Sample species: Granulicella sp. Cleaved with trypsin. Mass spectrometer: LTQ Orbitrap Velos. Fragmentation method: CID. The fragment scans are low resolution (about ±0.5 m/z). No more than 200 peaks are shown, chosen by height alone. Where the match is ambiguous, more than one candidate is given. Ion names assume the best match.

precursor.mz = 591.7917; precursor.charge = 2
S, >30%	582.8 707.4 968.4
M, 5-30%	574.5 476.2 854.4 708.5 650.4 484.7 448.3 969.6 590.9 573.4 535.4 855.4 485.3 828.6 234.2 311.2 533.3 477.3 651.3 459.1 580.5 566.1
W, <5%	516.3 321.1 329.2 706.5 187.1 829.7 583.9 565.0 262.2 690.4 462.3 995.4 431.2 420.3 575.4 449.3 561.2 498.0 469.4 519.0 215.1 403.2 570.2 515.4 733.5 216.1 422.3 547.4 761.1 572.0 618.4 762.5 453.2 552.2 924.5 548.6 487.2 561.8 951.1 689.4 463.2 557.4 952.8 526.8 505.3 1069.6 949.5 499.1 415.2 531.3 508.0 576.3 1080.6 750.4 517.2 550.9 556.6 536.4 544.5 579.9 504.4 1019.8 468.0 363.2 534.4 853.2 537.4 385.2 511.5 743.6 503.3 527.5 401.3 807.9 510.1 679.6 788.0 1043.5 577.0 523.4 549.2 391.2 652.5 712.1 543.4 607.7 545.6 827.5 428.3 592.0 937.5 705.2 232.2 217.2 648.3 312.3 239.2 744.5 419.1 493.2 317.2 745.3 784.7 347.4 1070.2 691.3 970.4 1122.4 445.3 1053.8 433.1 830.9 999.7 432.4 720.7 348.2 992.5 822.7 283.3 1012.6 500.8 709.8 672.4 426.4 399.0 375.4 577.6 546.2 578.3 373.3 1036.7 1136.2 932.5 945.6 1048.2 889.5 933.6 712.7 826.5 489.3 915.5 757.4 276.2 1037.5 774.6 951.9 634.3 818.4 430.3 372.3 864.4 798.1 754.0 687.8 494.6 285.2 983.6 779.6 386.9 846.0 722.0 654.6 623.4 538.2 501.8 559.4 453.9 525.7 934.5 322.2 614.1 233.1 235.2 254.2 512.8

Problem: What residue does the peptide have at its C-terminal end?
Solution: K (lysine).

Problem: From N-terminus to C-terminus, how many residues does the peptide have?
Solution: 12 residues.

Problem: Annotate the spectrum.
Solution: 234.2 y2, 321.1 y3, 422.3 y4, 650.4 y7, 707.4 y8, 854.4 y9, 968.4 y10, 484.7 y10^2, 1069.6 y11, 535.4 y11^2, 215.1 b2, 329.2 b3, 476.2 b4, 533.3 b5, 949.5 b10, 689.4 y8-H2O, 690.4 y8-NH3, 311.2 b3-H2O, 516.3 b5-NH3, 573.4 b6-NH3, 187.1 a2, 448.3 a4, 505.3 a5, 582.8 prec-H2O^2, 477.3 b4+i, 517.2 b5-NH3+i, 534.4 b5+i, 651.3 y7+i, 691.3 y8-NH3+i, 708.5 y8+i, 855.4 y9+i, 969.6 y10+i

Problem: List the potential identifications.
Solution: ITNFGGGNTSSK
Estimated confidence: 99%

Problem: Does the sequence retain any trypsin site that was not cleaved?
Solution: Missed sites: 0.